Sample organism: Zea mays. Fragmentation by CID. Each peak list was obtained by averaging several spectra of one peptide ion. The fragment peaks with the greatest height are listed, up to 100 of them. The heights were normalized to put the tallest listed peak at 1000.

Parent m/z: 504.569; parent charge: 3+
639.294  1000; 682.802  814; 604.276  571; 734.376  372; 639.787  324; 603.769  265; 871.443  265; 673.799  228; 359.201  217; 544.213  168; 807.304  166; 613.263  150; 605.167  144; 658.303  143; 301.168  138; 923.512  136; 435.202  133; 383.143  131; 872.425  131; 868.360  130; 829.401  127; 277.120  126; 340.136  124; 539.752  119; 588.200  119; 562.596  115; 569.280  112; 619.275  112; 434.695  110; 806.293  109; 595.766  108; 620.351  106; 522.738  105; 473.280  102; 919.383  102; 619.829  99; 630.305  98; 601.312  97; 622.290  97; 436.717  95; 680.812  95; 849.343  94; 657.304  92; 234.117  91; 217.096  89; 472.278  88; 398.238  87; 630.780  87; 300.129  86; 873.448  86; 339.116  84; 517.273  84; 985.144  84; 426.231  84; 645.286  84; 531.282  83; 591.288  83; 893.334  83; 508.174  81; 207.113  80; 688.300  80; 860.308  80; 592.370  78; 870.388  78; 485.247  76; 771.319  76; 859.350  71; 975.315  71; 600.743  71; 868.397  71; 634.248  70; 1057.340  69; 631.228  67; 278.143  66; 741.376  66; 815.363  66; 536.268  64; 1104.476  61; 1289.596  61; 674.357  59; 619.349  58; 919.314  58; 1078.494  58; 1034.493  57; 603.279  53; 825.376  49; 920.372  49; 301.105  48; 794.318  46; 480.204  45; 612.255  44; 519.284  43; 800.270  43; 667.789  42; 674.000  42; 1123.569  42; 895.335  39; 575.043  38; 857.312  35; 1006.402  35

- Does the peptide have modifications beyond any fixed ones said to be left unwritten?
  Yes, namely deamidation on N4.

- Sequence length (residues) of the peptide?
  It has 13 residues.

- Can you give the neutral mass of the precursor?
  First m/z − 1.00728, then × 3: 1510.685 Da.

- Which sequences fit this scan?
  FSAN[Deamidated]GYHDFLPSR
Estimated confidence: 0.99

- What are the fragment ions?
  y3 = 359.20, y4 = 472.28, y5 = 619.35, y6 = 734.38, y7 = 871.44, y8 = 1034.49, y10²⁺ = 603.77, y11²⁺ = 639.29, y12²⁺ = 682.80, b8 = 893.33, y5-H2O²⁺ = 301.17, y11-NH3²⁺ = 630.78, y12-H2O²⁺ = 673.80, b2-H2O = 217.10, a2 = 207.11, a3 = 278.14, y11²⁺ 13C = 639.79

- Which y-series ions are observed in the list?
  y3, y4, y5, y6, y7, y8, y10, y11 and y12.

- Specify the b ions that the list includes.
  b8.